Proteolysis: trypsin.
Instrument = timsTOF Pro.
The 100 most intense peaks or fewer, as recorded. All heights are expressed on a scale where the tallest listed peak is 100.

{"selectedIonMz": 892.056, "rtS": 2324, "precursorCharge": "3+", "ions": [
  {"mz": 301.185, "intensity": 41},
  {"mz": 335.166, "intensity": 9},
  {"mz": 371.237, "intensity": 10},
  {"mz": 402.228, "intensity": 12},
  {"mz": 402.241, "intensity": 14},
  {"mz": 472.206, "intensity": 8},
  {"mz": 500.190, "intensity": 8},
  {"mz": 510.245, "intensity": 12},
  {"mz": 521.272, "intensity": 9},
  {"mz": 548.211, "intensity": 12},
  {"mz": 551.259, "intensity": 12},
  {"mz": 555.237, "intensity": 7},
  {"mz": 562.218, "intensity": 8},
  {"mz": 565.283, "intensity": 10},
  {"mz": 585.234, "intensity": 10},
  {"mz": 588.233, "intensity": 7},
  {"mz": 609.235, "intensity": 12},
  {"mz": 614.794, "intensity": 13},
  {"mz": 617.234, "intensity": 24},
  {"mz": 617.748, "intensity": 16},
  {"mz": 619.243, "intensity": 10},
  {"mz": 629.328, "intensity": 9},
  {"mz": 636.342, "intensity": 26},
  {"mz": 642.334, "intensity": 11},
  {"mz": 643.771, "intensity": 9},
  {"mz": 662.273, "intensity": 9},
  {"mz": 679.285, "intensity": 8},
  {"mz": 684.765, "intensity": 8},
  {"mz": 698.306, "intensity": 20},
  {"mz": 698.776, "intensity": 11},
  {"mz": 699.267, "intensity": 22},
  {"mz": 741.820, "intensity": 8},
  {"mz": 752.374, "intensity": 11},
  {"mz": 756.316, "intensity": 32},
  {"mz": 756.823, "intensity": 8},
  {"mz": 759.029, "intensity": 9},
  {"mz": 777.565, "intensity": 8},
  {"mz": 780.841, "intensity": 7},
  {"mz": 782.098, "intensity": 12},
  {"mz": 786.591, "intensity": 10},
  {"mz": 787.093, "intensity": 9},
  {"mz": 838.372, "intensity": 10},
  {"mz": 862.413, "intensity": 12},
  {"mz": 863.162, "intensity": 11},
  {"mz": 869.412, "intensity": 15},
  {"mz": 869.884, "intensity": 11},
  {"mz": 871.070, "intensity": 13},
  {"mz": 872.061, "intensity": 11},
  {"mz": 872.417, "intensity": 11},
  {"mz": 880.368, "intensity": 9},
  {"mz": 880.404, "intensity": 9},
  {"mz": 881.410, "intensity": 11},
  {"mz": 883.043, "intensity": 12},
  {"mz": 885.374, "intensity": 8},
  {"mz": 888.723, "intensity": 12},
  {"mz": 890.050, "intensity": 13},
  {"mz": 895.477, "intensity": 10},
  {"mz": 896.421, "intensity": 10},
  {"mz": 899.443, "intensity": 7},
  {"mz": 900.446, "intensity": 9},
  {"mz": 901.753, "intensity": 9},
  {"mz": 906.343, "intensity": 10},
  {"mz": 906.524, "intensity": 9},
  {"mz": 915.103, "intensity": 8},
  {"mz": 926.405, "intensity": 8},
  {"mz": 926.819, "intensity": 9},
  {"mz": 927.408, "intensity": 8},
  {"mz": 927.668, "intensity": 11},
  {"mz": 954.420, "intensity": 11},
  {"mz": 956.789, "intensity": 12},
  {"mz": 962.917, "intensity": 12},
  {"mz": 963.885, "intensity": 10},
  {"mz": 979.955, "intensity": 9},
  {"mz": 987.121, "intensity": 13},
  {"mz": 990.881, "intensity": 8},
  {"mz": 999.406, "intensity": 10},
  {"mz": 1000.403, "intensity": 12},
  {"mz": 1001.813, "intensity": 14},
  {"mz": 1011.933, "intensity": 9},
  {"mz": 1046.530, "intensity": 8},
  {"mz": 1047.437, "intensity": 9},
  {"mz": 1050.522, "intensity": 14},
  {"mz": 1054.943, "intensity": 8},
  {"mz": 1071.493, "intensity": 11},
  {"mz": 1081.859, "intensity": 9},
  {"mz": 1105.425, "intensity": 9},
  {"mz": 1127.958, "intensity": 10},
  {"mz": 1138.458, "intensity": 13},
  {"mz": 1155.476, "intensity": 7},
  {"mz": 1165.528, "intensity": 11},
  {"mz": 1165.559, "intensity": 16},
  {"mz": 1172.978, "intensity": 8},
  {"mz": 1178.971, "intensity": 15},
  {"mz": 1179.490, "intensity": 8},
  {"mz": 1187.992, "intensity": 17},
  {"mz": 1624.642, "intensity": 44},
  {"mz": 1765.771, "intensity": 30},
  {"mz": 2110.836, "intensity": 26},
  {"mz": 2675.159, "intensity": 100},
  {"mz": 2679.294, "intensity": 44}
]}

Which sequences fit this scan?
#1 IGHDQM[+15.9949]WDSM[+15.9949]YLDGLEDAYTPGK | 0.99

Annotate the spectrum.
| m/z | ion |
|---|---|
| 301.185 | y3 |
| 402.241 | y4 |
| 551.259 | b5 |
| 617.234 | b10++ |
| 636.342 | y6 |
| 698.306 | b6 |
| 698.776 | b11++ |
| 838.372 | y15++ |
| 862.413 | y8-H2O |
| 880.404 | y8 |
| 999.406 | b8 |
| 1000.403 | b8 M+1 |
| 1050.522 | y10 |
| 1127.958 | b19-H2O++ |
| 1165.528 | y11 |
| 1178.971 | b20-NH3++ |
| 1624.642 | b13 |

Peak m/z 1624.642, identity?
What appears at m/z 1624.642 is b13, namely the first 13 residues (IGHDQMWDSMYLD), charge 1+.

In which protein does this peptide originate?
Acetyl-CoA acetyltransferase (CCNA_00938, A0A0H3C4Z7), residues 137 to 159.

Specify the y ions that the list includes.
y3, y4, y6, y8, y10, y11 and y15.

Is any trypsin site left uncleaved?
It has none.